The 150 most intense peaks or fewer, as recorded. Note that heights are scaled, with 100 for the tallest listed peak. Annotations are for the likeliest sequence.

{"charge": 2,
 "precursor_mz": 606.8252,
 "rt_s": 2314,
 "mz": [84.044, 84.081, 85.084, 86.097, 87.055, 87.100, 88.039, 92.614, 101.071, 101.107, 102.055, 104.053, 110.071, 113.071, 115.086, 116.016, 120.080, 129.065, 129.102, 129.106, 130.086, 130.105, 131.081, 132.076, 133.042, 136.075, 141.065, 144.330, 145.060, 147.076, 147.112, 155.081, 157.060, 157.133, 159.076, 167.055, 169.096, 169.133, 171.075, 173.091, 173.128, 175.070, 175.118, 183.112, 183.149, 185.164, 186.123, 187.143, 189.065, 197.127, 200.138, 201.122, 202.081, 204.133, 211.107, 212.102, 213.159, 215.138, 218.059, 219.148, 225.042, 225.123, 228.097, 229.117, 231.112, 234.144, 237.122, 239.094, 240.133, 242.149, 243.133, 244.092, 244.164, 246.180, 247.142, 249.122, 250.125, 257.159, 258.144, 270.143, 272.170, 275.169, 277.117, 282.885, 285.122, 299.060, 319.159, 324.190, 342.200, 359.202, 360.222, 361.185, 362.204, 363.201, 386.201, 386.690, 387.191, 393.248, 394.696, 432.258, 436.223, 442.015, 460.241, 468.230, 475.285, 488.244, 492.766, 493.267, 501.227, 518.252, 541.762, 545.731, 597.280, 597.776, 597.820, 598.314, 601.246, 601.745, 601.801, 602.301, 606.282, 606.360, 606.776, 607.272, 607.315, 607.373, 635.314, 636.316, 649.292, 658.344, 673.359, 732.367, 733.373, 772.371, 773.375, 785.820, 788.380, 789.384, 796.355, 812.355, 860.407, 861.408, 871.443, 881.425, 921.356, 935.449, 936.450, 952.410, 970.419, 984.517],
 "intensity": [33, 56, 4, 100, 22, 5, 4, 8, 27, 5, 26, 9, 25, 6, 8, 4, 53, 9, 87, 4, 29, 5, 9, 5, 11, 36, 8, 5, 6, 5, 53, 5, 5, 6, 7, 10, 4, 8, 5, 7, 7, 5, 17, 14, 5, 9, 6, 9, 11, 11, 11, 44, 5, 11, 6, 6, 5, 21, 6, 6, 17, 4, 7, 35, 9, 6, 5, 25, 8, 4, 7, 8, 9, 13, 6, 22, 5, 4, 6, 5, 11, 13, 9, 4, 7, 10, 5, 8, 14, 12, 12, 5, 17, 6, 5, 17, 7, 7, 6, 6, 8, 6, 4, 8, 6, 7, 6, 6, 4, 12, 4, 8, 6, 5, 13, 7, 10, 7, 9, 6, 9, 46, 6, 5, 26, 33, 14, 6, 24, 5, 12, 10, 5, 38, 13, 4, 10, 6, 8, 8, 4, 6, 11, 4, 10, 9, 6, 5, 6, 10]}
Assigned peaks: 147.11: y(1) | 275.17: y(2) | 362.20: y(3) | 475.29: y(4) | 635.31: y(5) | 772.37: y(6) | 386.69: y(6)^2 | 871.44: y(7) | 436.22: y(7)^2 | 984.52: y(8) | 492.77: y(8)^2 | 229.12: b(2) | 342.20: b(3) | 129.10: y(1)-H2O | 130.09: y(1)-NH3 | 257.16: y(2)-H2O | 258.14: y(2)-NH3 | 211.11: b(2)-H2O | 324.19: b(3)-H2O | 102.06: a(1) | 201.12: a(2) | 597.82: p-H2O^2 | 84.04: immonium E-H2O | 84.08: immonium K-NH3 | 86.10: immonium L/I | 101.07: immonium Q | 101.11: immonium K | 110.07: immonium H | 133.04: immonium C(cam) | 85.08: immonium K-NH3 M+1 | 87.10: immonium L/I M+1 | 130.11: y(1)-H2O M+1 | 387.19: y(6)^2 M+1 | 493.27: y(8)^2 M+1 | 636.32: y(5) M+1 | 773.38: y(6) M+1
Best match: EVLVHC[Carbamidomethyl]LSQK
Posterior probability: 99%
Modifications: carbamidomethylation on C6
Elemental formula: C52H89N15O16S
Monoisotopic mass: 1211.6332 Da
Precursor mass error: +2.1 ppm
Bonds covered: 8 of 9
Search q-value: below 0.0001
Protein match: RNA helicase (IFIH1, A0A671XWD1)
Measured neutral mass: 1211.636 Da

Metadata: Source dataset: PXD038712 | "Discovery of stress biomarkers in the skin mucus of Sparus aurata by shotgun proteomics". This one is from Sparus aurata. The proteins were cleaved with trypsin. Analysis was carried out on Q Exactive.